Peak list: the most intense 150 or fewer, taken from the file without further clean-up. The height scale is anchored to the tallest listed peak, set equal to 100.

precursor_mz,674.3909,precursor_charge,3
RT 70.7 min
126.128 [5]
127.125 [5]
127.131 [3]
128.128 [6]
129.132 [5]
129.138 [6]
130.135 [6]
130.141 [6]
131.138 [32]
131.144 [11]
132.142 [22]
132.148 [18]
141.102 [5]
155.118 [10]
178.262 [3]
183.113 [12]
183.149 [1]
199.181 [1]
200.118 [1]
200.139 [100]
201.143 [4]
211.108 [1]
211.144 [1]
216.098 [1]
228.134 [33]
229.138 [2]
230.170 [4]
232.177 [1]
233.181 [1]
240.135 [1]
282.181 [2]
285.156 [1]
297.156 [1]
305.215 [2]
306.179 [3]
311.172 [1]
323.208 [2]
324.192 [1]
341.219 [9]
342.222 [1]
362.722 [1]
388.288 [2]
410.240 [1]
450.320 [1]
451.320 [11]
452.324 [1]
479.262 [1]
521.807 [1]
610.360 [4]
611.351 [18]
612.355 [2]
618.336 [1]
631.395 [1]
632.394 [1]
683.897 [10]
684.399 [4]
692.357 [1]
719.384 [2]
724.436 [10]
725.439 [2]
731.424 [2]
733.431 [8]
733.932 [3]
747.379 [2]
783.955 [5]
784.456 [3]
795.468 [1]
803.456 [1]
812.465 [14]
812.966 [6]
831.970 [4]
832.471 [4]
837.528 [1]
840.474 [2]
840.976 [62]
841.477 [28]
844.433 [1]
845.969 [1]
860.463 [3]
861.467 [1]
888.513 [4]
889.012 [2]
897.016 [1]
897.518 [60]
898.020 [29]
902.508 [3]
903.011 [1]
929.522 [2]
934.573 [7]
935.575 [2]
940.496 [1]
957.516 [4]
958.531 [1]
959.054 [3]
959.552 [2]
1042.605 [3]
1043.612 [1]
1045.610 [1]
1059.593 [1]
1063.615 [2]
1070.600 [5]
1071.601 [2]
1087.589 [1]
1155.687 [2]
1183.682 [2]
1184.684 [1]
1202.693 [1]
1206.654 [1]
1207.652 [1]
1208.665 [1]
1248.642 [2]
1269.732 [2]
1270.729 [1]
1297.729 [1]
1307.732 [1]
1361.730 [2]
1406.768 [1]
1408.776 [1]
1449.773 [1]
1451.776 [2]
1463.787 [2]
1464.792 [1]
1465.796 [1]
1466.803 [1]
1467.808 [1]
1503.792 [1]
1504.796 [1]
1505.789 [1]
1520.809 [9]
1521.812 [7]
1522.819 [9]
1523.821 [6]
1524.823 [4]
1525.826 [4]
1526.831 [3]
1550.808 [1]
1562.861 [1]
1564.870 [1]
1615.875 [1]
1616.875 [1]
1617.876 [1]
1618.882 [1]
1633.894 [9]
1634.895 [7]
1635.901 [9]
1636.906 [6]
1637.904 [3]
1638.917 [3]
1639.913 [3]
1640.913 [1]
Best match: NILGGTVFREPIIC(+57.02)K(+304.21)
Confidence: secure
Modifications: carbamidomethylation on C14 and a TMTpro tag on K15
Elemental formula: C85[13C]7H154N22[15N]2O24S
Precursor mass error: +2.2 ppm
Intensity explained: 74%
Bond coverage: 13 of 14
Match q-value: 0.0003
Observed mass: 2020.151 Da
Marked peaks:
a2	200.139
y12(2+)	840.976
y13(2+)	897.518
b2	228.134
reporter ion	131.138
y13(2+) M+1	898.020
y12(2+) M+1	841.477
reporter ion	132.142
y2	611.351
reporter ion	132.148
y11(2+)	812.465
y1	451.320
reporter ion	131.144
y3	724.436
y8(2+)	683.897
b3	341.219
y9(2+)	733.431
y5	934.573
reporter ion	129.138
reporter ion	130.141
reporter ion	130.135
y11(2+) M+1	812.966
reporter ion	128.128
y10(2+)	783.955
reporter ion	129.132
reporter ion	126.128
reporter ion	127.125
y12-18(2+) M+1	832.471
y12-18(2+)	831.970
y13-18(2+)	888.513
a2 M+1	201.143
y7(2+)	610.360
y8(2+) M+1	684.399
reporter ion	127.131
y2(2+)	306.179
y9(2+) M+1	733.932
y10(2+) M+1	784.456
b3-18	323.208
whole tag	305.215
a12	1269.732
y13-18(2+) M+1	889.012
y2 M+1	612.355
y3 M+1	725.439
y6	1063.615
y5 M+1	935.575
b2 M+1	229.138
b10	1087.589
b3-17	324.192
a10	1059.593
y7-17	1202.693
internal PI-28	183.149
b12	1297.729
y4	837.528
y3(2+)	362.722
y6-18	1045.610
internal GGT	216.098
y11-18(2+)	803.456
internal PI	211.144
a12 M+1	1270.729
b2-17	211.108
y1 M+1	452.324
b3 M+1	342.222

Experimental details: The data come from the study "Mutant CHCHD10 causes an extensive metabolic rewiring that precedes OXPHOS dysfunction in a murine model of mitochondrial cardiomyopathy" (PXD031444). Species: Mus musculus. Conditions of this sample: material: heart. Enzymatic digestion was performed using trypsin. The fragmentation method was HCD, and the measurements were made on Orbitrap Fusion Lumos.